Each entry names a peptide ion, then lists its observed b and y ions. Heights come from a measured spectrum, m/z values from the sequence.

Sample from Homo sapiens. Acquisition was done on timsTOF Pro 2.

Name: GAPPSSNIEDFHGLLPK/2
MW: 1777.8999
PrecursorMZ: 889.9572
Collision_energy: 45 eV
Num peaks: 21
244.166 37 y(2)
357.250 33 y(3)
470.334 43 y(4)
497.235 69 b(6)
527.355 100 y(5)
611.278 58 b(7)
664.414 25 y(6)
724.362 50 b(8)
811.482 36 y(7)
853.405 28 b(9)
926.509 21 y(8)
968.432 34 b(10)
1055.552 43 y(9)
1115.500 43 b(11)
1168.636 45 y(10)
1252.559 37 b(12)
1282.679 18 y(11)
1369.711 42 y(12)
1456.743 42 y(13)
1535.749 25 b(15)
1553.796 33 y(14)

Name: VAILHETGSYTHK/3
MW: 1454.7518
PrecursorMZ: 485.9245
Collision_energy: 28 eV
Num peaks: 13
284.172 26 y(2)
385.219 26 y(3)
530.246 27 y(9)^2
534.340 29 b(5)
586.788 68 y(10)^2
586.801 62 b(11)^2
635.315 23 y(5)
643.330 36 y(11)^2
678.849 100 y(12)^2
692.336 95 y(6)
793.384 48 y(7)
922.427 64 y(8)
1059.485 45 y(9)

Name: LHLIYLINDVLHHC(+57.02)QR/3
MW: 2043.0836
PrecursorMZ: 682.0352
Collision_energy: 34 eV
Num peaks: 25
251.150 92 b(2)
364.234 59 b(3)
369.167 44 y(5)^2
463.208 35 y(3)
475.243 48 y(7)^2
477.318 41 b(4)
532.756 44 y(8)^2
589.778 53 y(9)^2
600.267 51 y(4)
640.382 100 b(5)
646.320 29 y(10)^2
702.862 38 y(11)^2
737.326 11 y(5)
753.466 22 b(6)
784.394 24 y(12)^2
840.936 59 y(13)^2
850.410 29 y(6)
866.550 44 b(7)
897.478 49 y(14)^2
949.478 45 y(7)
1064.505 16 y(8)
1095.620 9 b(9)
1178.548 30 y(9)
1194.688 20 b(10)
1291.632 17 y(10)

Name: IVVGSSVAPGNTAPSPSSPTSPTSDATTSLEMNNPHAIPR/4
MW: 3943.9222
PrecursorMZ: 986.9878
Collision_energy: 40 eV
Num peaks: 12
525.269 99 y(9)^2
543.314 100 b(6)
689.848 64 y(12)^2
713.419 99 b(8)
804.448 37 y(7)
810.472 22 b(9)
927.444 70 y(17)^2
1082.584 40 b(12)
1153.621 31 b(13)
1212.577 28 y(23)^2
1304.619 80 y(25)^2
1396.661 76 y(27)^2